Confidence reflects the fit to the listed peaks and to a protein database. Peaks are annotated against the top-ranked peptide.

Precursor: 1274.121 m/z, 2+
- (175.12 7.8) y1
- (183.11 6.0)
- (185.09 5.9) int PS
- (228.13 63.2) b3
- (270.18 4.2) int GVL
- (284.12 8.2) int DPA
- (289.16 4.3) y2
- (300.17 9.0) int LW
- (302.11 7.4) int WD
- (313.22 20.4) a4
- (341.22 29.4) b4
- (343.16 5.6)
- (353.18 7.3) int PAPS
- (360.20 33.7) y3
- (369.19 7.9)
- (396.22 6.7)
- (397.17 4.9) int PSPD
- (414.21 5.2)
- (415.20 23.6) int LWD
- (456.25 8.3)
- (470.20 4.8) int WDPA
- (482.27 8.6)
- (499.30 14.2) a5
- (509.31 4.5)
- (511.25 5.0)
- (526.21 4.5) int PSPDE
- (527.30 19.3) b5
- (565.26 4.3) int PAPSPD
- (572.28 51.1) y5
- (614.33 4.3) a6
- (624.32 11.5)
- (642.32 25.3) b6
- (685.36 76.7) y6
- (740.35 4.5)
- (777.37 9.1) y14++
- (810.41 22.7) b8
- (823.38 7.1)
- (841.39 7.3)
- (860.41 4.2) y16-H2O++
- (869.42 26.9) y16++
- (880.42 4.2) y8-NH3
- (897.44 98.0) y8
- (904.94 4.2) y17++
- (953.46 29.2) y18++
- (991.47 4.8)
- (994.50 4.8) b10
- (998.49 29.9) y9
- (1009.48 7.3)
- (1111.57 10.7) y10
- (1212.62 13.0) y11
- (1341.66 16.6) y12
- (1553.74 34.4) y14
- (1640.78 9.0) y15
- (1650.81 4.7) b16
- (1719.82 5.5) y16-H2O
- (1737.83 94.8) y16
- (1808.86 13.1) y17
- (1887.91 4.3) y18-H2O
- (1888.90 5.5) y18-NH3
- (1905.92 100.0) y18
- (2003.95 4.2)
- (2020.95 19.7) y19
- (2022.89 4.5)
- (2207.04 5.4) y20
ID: AGVLWDPAPSPDETLTPDLPDANR
Certainty: confident, 99%
Formula: C112H171N29O39 | Explained intensity: 90% | Cleavages seen: 18 of 23 | Protein: Outer membrane protein P1 (MXAN_7040, Q1CWS0) | Location: 320-343 | Species: Myxococcus xanthus | Residues the ladder does not order: A1-V3, P11-D12, P17-D18, P20-D21

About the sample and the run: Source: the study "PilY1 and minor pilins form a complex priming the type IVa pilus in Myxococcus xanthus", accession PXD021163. Origin (species): Myxococcus xanthus DK 1622. The sample: strain: DK1622 derivative. Proteins were cut into peptides with trypsin. Acquired on Q Exactive.